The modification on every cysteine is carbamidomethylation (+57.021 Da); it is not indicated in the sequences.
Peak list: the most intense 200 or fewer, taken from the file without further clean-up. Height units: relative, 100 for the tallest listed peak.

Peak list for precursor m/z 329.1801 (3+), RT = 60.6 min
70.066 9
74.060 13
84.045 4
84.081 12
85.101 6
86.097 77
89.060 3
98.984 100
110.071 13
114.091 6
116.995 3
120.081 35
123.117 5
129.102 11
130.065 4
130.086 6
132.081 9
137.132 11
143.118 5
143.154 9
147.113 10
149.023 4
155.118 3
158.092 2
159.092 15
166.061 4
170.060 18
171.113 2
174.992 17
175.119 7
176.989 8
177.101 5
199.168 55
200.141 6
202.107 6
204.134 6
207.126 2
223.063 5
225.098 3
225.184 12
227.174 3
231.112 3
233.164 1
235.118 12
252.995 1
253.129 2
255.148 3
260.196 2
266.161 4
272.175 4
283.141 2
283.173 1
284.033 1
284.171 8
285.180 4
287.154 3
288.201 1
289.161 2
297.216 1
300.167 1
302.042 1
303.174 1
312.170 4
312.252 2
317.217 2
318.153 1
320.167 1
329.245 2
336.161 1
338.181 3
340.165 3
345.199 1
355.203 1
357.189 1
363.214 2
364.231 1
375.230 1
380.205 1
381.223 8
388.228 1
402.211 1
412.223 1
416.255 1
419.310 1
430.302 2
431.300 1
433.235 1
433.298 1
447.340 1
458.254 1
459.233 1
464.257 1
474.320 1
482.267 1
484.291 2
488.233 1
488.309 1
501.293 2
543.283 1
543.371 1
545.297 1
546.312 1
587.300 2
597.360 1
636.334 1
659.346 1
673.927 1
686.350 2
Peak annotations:
86.097 imm. L/I
120.081 imm. F
159.092 imm. W
110.071 imm. H
74.060 y1^2
84.081 imm. K-NH3
129.102 y1-H2O
147.113 y1
70.066 imm. P
381.223 y3
284.171 y2
130.086 y1-NH3
266.161 y2-H2O
272.175 a2
587.300 b5-H2O
686.350 y6
363.214 y3-H2O
482.267 y4
357.189 b3
300.167 b2
464.257 y4-H2O
Possible sequences:
- WLGFTPHK (0.99)
Formula: C49H68N12O10; Calculated mass: 984.5181 Da; Matched intensity: 36%; Bond coverage: 6 of 7; Precursor neutral mass: 984.518 Da; Order not shown by the fragments: W1-L2

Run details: The sample was sourced from Schistosoma mansoni. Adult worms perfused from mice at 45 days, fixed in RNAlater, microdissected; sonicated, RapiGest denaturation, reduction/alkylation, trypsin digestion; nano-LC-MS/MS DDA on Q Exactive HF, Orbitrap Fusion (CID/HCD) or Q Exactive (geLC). Sample details: material: male posterior third (back end); time: adult, 45 days after mouse infection; sex: male. Digestion: trypsin.